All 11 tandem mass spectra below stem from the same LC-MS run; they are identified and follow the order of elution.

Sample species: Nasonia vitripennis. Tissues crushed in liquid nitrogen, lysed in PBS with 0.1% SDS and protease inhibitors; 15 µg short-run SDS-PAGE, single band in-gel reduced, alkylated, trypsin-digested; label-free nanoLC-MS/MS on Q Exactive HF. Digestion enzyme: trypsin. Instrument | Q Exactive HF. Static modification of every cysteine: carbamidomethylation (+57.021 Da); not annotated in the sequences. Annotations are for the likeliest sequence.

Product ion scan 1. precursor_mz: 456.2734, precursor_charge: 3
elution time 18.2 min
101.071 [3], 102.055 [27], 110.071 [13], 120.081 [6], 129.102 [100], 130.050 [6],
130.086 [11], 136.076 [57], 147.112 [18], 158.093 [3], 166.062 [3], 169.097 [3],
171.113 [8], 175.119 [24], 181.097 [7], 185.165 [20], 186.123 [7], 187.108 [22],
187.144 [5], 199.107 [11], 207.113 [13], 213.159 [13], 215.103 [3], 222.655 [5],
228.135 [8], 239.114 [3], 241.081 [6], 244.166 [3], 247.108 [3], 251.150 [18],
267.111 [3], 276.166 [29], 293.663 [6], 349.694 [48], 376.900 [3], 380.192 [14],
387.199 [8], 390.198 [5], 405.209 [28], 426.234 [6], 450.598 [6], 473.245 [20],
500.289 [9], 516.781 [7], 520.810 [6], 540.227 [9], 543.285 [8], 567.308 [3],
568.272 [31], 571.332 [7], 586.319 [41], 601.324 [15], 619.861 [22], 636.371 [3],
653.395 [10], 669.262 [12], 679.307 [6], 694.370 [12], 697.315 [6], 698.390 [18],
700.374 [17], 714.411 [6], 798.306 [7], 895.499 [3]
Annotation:
* 101.071 = imm(Q)
* 129.102 = y1-H2O
* 130.086 = y1-NH3
* 147.112 = y1
* 293.663 = y5^2
* 390.198 = y3
* 450.598 = p-NH3^3
* 520.810 = y9^2
* 571.332 = y10^2
* 586.319 = y5
* 619.861 = y11^2
* 636.371 = b6-NH3
* 653.395 = b6
* 714.411 = y6
Ranking: {"KPTLNVKPVQDK": "99%"}
Molecular formula: C61H107N17O18
Theoretical neutral mass: 1365.7980 Da
Precursor mass error: +0.3 ppm
Share of listed intensity explained: 28%
Taxon: Nasonia vitripennis
Observed mass: 1365.798 Da
Another precursor seems to contribute: IHECEEYETR/3 at m/z 455.86, with y1 175.119, b2 251.150, y2 276.166, b3 380.192, y3 405.209, b4 540.227, y4 568.272, b5 669.262, y5 697.315, b6 798.306

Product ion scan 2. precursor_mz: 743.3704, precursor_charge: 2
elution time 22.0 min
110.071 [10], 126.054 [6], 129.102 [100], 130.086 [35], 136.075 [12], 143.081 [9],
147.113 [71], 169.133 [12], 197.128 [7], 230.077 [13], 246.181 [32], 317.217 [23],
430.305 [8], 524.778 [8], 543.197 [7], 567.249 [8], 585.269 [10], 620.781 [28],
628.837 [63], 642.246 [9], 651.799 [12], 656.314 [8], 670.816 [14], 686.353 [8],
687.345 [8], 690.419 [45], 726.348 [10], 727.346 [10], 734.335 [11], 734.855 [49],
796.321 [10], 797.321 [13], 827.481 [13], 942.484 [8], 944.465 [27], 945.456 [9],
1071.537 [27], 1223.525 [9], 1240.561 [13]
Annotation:
* 110.071 = imm(H)
* 129.102 = y1-H2O
* 130.086 = y1-NH3
* 136.075 = imm(Y)
* 147.113 = y1
* 230.077 = b2
* 246.181 = y2
* 317.217 = y3
* 430.305 = y4
* 585.269 = b10^2
* 620.781 = b11^2
* 628.837 = y11^2
* 642.246 = b6-NH3
* 686.353 = y12^2
* 690.419 = y6
* 734.855 = p-NH3^2
* 796.321 = b7
* 827.481 = y7
* 1071.537 = y9
* 1223.525 = b11-NH3
* 1240.561 = b11
Ranking: {"NDGKEDHPYLAVK": "99%"}
Molecular formula: C65H100N18O22
Theoretical neutral mass: 1484.7260 Da
Precursor mass error: +0.2 ppm
Share of listed intensity explained: 76%
Taxon: Nasonia vitripennis
Observed mass: 1484.726 Da

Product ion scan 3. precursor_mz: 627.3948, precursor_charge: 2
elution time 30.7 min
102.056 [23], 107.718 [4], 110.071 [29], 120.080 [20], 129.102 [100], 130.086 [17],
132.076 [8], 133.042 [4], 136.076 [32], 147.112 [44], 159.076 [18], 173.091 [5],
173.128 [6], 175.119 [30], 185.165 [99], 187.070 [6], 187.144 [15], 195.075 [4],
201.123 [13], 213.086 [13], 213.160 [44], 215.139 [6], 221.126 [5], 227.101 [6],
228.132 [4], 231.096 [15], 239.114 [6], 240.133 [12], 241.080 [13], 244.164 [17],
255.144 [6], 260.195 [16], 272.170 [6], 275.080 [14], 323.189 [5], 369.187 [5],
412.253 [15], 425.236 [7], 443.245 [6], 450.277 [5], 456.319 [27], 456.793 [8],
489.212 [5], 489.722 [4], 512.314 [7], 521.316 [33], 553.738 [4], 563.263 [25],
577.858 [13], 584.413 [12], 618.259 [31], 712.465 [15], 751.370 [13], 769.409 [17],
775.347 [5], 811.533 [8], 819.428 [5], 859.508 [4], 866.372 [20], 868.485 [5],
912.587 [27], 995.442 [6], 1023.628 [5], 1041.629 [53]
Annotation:
* 102.056 = imm(E)
* 129.102 = y1-H2O
* 130.086 = y1-NH3
* 147.112 = y1
* 173.128 = TV-CO internal
* 185.165 = a2
* 201.123 = TV internal
* 213.086 = ET-H2O internal
* 213.160 = b2
* 228.132 = VQ internal
* 231.096 = ET internal
* 260.195 = y2
* 425.236 = b4-H2O
* 443.245 = b4
* 456.319 = y4
* 456.793 = y8^2
* 512.314 = y9-H2O^2
* 521.316 = y9^2
* 577.858 = y10^2
* 584.413 = y5
* 712.465 = y6
* 811.533 = y7
* 912.587 = y8
* 1023.628 = y9-H2O
* 1041.629 = y9
Ranking: {"VIETVQKPVLK": "99%"}
Molecular formula: C58H104N14O16
Theoretical neutral mass: 1252.7755 Da
Precursor mass error: -0.3 ppm
Share of listed intensity explained: 58%
Taxon: Nasonia vitripennis
Observed mass: 1252.775 Da

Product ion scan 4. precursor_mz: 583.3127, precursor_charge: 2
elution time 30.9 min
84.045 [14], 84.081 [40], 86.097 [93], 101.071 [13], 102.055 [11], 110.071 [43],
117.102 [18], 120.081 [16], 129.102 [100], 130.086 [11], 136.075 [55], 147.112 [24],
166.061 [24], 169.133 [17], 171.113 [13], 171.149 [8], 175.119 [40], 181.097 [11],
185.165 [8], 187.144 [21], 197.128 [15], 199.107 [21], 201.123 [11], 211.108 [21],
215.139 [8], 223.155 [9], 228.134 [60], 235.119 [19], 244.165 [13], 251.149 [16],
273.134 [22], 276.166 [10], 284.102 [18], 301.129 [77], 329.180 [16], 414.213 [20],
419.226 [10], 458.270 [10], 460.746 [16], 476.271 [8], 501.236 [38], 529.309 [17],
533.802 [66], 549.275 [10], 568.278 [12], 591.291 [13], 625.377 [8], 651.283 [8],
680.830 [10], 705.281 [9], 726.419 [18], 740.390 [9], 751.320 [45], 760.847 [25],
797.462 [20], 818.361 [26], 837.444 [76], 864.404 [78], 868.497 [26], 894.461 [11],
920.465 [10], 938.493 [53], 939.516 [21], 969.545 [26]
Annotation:
* 84.045 = imm(Q-NH3)
* 101.071 = imm(Q)
* 136.075 = imm(Y)
* 175.119 = y1
* 211.108 = b2-NH3
* 228.134 = b2
* 329.180 = b3
* 419.226 = y7^2
* 460.746 = y8-H2O^2
* 740.390 = y6
* 837.444 = y7
* 938.493 = y8
Ranking: {"VQTPTTTVYR": "90%"}
Molecular formula: C51H84N14O17
Theoretical neutral mass: 1164.6139 Da
Precursor mass error: -2.6 ppm
Share of listed intensity explained: 24%
Observed mass: 1164.611 Da
Another precursor seems to contribute: YHLCSPMTR/2 at m/z 582.77, with y2 276.166, b2 301.129, b3 414.213, y5 591.291, y6 751.320, y7 864.404

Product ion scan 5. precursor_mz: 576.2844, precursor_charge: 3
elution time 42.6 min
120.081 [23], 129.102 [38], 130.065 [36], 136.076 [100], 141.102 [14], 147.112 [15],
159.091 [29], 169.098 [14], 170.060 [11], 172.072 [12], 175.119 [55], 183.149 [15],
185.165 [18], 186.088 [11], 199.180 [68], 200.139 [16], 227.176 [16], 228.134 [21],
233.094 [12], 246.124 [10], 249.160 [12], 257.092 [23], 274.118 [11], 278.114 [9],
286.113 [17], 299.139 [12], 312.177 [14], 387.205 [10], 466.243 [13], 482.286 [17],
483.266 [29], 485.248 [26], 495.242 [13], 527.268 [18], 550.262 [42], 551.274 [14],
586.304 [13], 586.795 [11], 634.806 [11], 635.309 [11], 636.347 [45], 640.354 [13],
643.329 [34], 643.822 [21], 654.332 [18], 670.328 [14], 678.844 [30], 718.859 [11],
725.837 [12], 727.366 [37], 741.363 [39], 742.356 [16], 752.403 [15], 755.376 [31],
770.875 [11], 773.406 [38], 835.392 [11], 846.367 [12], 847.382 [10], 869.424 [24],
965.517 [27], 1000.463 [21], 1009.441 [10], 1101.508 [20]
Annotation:
* 136.076 = imm(Y)
* 159.091 = imm(W)
* 175.119 = y1
* 246.124 = a2
* 274.118 = b2
* 286.113 = NGN internal
* 387.205 = y6^2
* 466.243 = y3
* 485.248 = y13^3
* 586.304 = y10^2
* 634.806 = y11-NH3^2
* 635.309 = y11-NH3^2 iso1
* 636.347 = y5
* 643.329 = y11^2
* 670.328 = y12-NH3^2
* 678.844 = y12^2
* 718.859 = y13-NH3^2
* 727.366 = y13^2
* 770.875 = y14^2
* 773.406 = y6
Ranking: {"WSPANGNNLHGIQYR": "99%"}
Molecular formula: C76H111N25O22
Theoretical neutral mass: 1725.8336 Da
Precursor mass error: -1.3 ppm
Share of listed intensity explained: 38%
Observed mass: 1725.831 Da
Another precursor seems to contribute: LINGNLTMQSGDGIHR/3 at m/z 575.96, with b2 227.176, y2 312.177, y4 482.286, y6 654.332, y7 741.363, y8 869.424, y9 1000.463, y10 1101.508

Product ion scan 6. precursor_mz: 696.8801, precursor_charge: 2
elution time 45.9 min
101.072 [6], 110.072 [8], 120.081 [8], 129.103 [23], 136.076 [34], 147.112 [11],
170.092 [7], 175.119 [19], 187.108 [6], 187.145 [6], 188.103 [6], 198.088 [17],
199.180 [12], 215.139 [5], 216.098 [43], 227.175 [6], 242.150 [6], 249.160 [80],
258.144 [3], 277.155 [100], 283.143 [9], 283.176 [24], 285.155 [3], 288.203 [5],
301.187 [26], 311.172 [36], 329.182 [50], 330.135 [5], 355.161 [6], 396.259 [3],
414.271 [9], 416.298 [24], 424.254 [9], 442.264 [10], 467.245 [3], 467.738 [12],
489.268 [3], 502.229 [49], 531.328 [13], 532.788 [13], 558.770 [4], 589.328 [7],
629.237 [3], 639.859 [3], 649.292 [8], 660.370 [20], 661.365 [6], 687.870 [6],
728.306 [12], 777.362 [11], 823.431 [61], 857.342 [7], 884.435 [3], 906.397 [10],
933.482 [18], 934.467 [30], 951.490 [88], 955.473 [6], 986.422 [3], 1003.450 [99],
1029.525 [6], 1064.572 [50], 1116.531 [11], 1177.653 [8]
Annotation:
* 101.072 = imm(Q)
* 136.076 = imm(Y)
* 175.119 = y1
* 187.145 = TL-CO internal
* 188.103 = a3
* 198.088 = b3-H2O
* 199.180 = LI-CO internal
* 215.139 = TL internal
* 216.098 = b3
* 227.175 = LI internal
* 242.150 = IQ internal
* 288.203 = y2
* 301.187 = a4
* 311.172 = b4-H2O
* 329.182 = b4
* 414.271 = a5
* 416.298 = y3
* 424.254 = b5-H2O
* 442.264 = b5
* 467.245 = y7-H2O^2
* 467.738 = y7-NH3^2
* 531.328 = y4
* 532.788 = y8^2
* 589.328 = y9^2
* 639.859 = y10^2
* 660.370 = y5
* 687.870 = p-H2O^2
* 823.431 = y6
* 933.482 = y7-H2O
* 934.467 = y7-NH3
* 951.490 = y7
* 1064.572 = y8
* 1177.653 = y9
Ranking: {"GGTLIQYEDKLR": "99%"}
Molecular formula: C61H101N17O20
Theoretical neutral mass: 1391.7409 Da
Precursor mass error: +3.4 ppm
Share of listed intensity explained: 55%
Taxon: Nasonia vitripennis
Observed mass: 1391.746 Da
Another precursor seems to contribute: YLIPEQCNVEK/2 at m/z 696.85, with y1 147.112, b2 277.155, y4 489.268, y7 906.397, y8 1003.450, y9 1116.531

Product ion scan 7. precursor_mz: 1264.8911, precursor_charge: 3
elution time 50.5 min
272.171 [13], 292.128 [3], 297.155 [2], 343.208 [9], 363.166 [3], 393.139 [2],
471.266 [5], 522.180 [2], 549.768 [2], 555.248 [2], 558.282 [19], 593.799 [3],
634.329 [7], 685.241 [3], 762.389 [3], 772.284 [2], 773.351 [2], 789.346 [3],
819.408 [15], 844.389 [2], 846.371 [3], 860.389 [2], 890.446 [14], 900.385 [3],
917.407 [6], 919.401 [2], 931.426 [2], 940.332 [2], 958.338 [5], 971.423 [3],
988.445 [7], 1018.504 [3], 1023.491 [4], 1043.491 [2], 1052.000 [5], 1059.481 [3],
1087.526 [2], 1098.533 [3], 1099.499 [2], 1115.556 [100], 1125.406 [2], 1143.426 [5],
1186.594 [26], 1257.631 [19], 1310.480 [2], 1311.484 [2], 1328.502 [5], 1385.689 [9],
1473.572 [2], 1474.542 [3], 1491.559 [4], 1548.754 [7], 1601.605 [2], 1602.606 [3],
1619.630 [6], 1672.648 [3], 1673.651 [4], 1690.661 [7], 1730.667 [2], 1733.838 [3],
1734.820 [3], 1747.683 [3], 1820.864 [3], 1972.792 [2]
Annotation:
* 272.171 = y2
* 292.128 = QY internal
* 297.155 = APQ internal
* 343.208 = y3
* 363.166 = YQA internal
* 393.139 = b4
* 471.266 = y4
* 522.180 = b5
* 549.768 = y10-NH3^2
* 558.282 = y10^2
* 593.799 = y11^2
* 634.329 = y5
* 685.241 = b6
* 762.389 = y6
* 772.284 = b7
* 819.408 = y7
* 890.446 = y8
* 940.332 = b9-H2O
* 958.338 = b9
* 1018.504 = y9
* 1023.491 = y19^2
* 1043.491 = y20-NH3^2
* 1052.000 = y20^2
* 1087.526 = y21^2
* 1098.533 = y10-NH3
* 1115.556 = y10
* 1125.406 = b11-H2O
* 1143.426 = b11
* 1186.594 = y11
* 1257.631 = y12
* 1310.480 = b13-H2O
* 1311.484 = b13-NH3
* 1328.502 = b13
* 1385.689 = y13
* 1474.542 = b14-NH3
* 1491.559 = b14
* 1548.754 = y14
* 1601.605 = b15-H2O
* 1602.606 = b15-NH3
* 1619.630 = b15
* 1672.648 = b16-H2O
* 1673.651 = b16-H2O iso1
* 1690.661 = b16
* 1730.667 = b17-NH3
* 1733.838 = y16
* 1747.683 = b17
* 1820.864 = y17
* 1972.792 = b19
Ranking: {"YGGDEYSGEGQGQYQAGPQSGQYQAAPQAGQYQAPR": "99%"}
Molecular formula: C162H230N48O59
Theoretical neutral mass: 3791.6473 Da
Precursor mass error: +1.1 ppm
Share of listed intensity explained: 88%
Taxon: Nasonia vitripennis
Observed mass: 3791.651 Da

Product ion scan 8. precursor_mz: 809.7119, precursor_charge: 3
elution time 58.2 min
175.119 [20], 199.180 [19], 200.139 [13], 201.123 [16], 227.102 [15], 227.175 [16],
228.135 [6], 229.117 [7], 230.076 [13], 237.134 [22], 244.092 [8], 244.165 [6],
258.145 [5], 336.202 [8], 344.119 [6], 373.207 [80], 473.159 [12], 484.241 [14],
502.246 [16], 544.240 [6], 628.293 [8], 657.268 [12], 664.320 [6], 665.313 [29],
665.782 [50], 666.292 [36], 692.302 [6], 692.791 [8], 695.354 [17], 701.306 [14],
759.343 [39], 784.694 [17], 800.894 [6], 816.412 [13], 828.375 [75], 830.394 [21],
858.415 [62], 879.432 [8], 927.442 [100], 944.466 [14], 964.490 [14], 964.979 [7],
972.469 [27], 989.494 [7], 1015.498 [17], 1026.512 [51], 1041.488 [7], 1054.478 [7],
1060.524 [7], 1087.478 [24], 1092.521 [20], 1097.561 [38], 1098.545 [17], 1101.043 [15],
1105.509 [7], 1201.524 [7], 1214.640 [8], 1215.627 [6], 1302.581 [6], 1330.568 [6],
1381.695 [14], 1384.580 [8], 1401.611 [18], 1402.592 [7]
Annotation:
* 200.139 = a2
* 227.102 = EP internal
* 228.135 = b2
* 230.076 = ND internal
* 244.092 = NE internal
* 258.145 = y2-H2O
* 344.119 = NDN internal
* 373.207 = y3
* 473.159 = NDNE internal
* 484.241 = y4-H2O
* 502.246 = y4
* 544.240 = b9^2
* 628.293 = b5
* 657.268 = b11-NH3^2
* 665.313 = y5
* 665.782 = b11^2
* 692.302 = b12-H2O^2
* 692.791 = b12-NH3^2
* 701.306 = b12^2
* 759.343 = b6
* 828.375 = y6
* 858.415 = b7
* 927.442 = y7
* 944.466 = a8
* 972.469 = b8
* 1026.512 = y8
* 1087.478 = b9
* 1097.561 = y9
* 1201.524 = b10
* 1330.568 = b11
* 1384.580 = b12-NH3
* 1401.611 = b12
Ranking: {"NIRDEMVNDNEAVVYYEPEK": "99%"}
Molecular formula: C104H159N27O38S
Theoretical neutral mass: 2426.1060 Da
Precursor mass error: +3.2 ppm
Share of listed intensity explained: 66%
Taxon: Nasonia vitripennis
Observed mass: 2426.114 Da

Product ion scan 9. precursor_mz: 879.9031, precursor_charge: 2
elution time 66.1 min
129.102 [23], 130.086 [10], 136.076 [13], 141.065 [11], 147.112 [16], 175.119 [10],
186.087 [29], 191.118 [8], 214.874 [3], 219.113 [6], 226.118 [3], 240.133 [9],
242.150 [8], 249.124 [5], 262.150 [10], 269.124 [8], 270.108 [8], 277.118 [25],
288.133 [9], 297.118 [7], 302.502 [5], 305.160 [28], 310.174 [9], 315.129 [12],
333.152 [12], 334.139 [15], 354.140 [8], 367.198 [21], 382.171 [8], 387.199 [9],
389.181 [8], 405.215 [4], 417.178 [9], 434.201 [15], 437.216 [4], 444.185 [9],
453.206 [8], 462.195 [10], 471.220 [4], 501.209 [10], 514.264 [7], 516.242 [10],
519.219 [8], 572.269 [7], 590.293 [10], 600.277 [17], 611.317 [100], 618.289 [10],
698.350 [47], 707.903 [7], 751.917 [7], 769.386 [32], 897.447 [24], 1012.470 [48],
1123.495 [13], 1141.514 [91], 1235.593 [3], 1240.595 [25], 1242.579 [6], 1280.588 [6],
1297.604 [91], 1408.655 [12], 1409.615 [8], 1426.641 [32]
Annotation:
* 129.102 = y1-H2O
* 130.086 = y1-NH3
* 136.076 = imm(Y)
* 147.112 = y1
* 186.087 = b3
* 191.118 = AF-CO internal
* 219.113 = AF internal
* 249.124 = FE-CO internal
* 277.118 = FE internal
* 305.160 = a4
* 310.174 = y2
* 315.129 = DQA internal
* 333.152 = b4
* 334.139 = FEG internal
* 367.198 = y3
* 389.181 = SPFG internal
* 434.201 = a5
* 444.185 = b5-H2O
* 462.195 = b5
* 501.209 = b6-H2O
* 514.264 = y4
* 519.219 = b6
* 590.293 = a7
* 600.277 = b7-H2O
* 611.317 = y5
* 618.289 = b7
* 698.350 = y6
* 769.386 = y7
* 897.447 = y8
* 1012.470 = y9
* 1123.495 = y10-H2O
* 1141.514 = y10
* 1240.595 = y11
* 1280.588 = y12-NH3
* 1297.604 = y12
* 1408.655 = y13-H2O
* 1409.615 = y13-NH3
* 1426.641 = y13
Ranking: {"GGAFEGVEDQASPFGYK": "99%"}
Molecular formula: C79H111N19O27
Theoretical neutral mass: 1757.7897 Da
Precursor mass error: +1.1 ppm
Share of listed intensity explained: 82%
Taxon: Nasonia vitripennis
Observed mass: 1757.792 Da

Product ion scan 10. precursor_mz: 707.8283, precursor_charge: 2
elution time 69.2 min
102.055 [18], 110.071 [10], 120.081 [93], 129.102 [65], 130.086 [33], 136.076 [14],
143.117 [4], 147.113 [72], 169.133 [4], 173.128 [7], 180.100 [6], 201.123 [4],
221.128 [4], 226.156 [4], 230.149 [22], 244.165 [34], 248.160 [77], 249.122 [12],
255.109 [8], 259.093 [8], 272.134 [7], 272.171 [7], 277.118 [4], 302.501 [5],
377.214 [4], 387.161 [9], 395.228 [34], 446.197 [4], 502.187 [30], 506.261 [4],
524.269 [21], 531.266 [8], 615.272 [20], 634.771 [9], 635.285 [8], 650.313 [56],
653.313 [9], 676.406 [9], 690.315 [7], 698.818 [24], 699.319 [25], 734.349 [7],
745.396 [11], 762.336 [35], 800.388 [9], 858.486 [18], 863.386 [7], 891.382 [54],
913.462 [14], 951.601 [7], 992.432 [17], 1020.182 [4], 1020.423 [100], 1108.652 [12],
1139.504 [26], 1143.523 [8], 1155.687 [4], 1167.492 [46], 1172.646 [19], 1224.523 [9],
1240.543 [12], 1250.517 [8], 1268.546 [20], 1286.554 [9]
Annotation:
* 102.055 = imm(E)
* 120.081 = imm(F)
* 129.102 = y1-H2O
* 130.086 = y1-NH3
* 147.113 = y1
* 221.128 = FT-CO internal
* 230.149 = y2-H2O
* 248.160 = y2
* 249.122 = FT internal
* 255.109 = b2-NH3
* 259.093 = EE internal
* 272.134 = b2
* 277.118 = FE internal
* 377.214 = y3-H2O
* 387.161 = b3
* 395.228 = y3
* 446.197 = b7^2
* 502.187 = b4
* 506.261 = y4-H2O
* 524.269 = y4
* 615.272 = b5
* 634.771 = b10^2
* 650.313 = y10^2
* 653.313 = y5
* 698.818 = p-H2O^2
* 699.319 = p-NH3^2
* 734.349 = a6
* 762.336 = b6
* 800.388 = y6
* 863.386 = a7
* 891.382 = b7
* 913.462 = y7
* 992.432 = a8
* 1020.423 = b8
* 1139.504 = a9
* 1143.523 = y9
* 1167.492 = b9
* 1240.543 = a10
* 1250.517 = b10-H2O
* 1268.546 = b10
Ranking: {"DRDDLFEEFTK": "99%"}
Molecular formula: C62H91N15O23
Theoretical neutral mass: 1413.6412 Da
Precursor mass error: +0.6 ppm
Share of listed intensity explained: 82%
Observed mass: 1413.642 Da

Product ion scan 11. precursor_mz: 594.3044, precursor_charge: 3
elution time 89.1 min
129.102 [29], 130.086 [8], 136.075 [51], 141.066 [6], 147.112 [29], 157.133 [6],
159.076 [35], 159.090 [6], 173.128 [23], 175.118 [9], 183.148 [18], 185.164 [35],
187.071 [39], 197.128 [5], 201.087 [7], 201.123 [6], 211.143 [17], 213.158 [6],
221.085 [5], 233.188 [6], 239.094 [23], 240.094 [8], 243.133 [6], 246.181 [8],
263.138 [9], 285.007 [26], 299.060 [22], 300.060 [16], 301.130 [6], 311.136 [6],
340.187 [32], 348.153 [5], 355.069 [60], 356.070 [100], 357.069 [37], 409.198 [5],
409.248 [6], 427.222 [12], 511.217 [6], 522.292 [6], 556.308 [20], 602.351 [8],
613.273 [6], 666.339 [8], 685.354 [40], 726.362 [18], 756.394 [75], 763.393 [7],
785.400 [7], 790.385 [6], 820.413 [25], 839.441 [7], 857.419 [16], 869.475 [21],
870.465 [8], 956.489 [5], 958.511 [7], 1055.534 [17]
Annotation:
* 129.102 = y1-H2O
* 130.086 = y1-NH3
* 136.075 = imm(Y)
* 147.112 = y1
* 159.076 = a2
* 187.071 = b2
* 246.181 = y2
* 340.187 = PLE internal
* 348.153 = AEF internal
* 409.248 = y3
* 511.217 = AEFY internal
* 556.308 = y4
* 613.273 = b6
* 685.354 = y5
* 726.362 = b7
* 756.394 = y6
* 869.475 = y7
* 1055.534 = y9
Ranking: {"DAPLESIGELAEFYVK": "99%"}
Molecular formula: C82H125N17O27
Theoretical neutral mass: 1779.8931 Da
Precursor mass error: -1.0 ppm
Share of listed intensity explained: 43%
Taxon: Nasonia vitripennis
Observed mass: 1779.891 Da